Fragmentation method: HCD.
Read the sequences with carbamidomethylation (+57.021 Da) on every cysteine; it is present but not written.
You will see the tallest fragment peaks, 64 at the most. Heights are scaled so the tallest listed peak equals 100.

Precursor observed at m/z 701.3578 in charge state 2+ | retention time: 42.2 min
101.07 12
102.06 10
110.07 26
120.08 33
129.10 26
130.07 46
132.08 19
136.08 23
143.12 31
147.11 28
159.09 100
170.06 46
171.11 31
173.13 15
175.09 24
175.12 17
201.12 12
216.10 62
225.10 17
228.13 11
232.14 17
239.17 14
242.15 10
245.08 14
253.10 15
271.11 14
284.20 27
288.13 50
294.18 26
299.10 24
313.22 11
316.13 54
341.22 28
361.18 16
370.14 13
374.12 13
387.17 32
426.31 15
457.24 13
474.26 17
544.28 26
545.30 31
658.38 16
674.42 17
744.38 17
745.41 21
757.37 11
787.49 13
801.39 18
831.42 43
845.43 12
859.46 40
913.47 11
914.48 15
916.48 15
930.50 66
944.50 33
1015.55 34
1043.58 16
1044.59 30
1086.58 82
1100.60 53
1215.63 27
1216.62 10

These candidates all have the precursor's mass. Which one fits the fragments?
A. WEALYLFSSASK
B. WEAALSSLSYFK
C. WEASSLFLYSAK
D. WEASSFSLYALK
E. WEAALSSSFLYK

Choice B, WEAALSSLSYFK. In terms of matched b and y ions, the counts are 6 for A, 12 for B, 6 for C, 6 for D and 9 for E.

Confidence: confident, 99%
Peaks accounted for: 102.06 imm(E); 120.08 imm(F); 129.10 y1-H2O; 136.08 imm(Y); 147.11 y1; 159.09 imm(W); 288.13 a2; 294.18 y2; 316.13 b2; 387.17 b3; 457.24 y3; 544.28 y4; 744.38 y6; 831.42 y7; 944.50 y8; 1015.55 y9; 1086.58 y10; 1215.63 y11